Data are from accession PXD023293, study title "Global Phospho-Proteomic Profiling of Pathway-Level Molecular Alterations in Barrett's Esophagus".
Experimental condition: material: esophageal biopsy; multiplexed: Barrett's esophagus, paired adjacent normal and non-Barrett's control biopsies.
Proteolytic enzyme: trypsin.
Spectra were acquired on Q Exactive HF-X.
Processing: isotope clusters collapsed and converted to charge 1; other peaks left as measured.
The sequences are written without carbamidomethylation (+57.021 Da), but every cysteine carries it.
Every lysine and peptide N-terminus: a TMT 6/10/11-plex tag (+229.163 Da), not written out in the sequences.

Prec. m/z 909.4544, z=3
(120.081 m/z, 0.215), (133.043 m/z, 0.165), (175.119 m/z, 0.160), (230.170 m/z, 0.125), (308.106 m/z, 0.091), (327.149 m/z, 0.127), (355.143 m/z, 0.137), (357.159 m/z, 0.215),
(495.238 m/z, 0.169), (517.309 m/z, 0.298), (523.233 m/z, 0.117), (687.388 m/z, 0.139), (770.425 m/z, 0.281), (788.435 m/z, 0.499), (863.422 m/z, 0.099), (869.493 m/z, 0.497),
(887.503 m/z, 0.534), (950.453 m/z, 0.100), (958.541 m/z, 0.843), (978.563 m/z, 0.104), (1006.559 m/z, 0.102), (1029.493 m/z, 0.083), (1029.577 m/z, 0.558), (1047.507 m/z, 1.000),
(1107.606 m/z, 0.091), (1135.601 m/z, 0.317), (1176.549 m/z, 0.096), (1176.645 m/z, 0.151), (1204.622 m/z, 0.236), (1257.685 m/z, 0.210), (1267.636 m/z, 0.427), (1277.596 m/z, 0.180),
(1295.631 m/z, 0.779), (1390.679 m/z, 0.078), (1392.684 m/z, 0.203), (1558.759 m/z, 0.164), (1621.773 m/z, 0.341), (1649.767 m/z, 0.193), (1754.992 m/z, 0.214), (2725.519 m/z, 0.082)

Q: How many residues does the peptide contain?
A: It contains 25 residues.

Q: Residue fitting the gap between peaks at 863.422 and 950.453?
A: Observed 87.031, residue mass 87.032, matched to serine (S).

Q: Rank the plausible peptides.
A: LASGETVAAFCLTEPSSGSDAASIR
Probability correct: 0.99

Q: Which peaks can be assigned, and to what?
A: 120.081 = imm(F); 133.043 = imm(C(cam)); 175.119 = y1; 230.170 = tag ion; 308.106 = internal FC; 517.309 = y5; 687.388 = b5; 770.425 = b6-18; 788.435 = b6; 863.422 = y9; 869.493 = b7-18; 887.503 = b7; 950.453 = y10; 958.541 = b8; 1029.493 = y11-18; 1029.577 = b9; 1047.507 = y11; 1176.549 = y12; 1176.645 = b10; 1277.596 = y13; 1390.679 = y14

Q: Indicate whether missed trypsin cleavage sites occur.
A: No missed cleavages.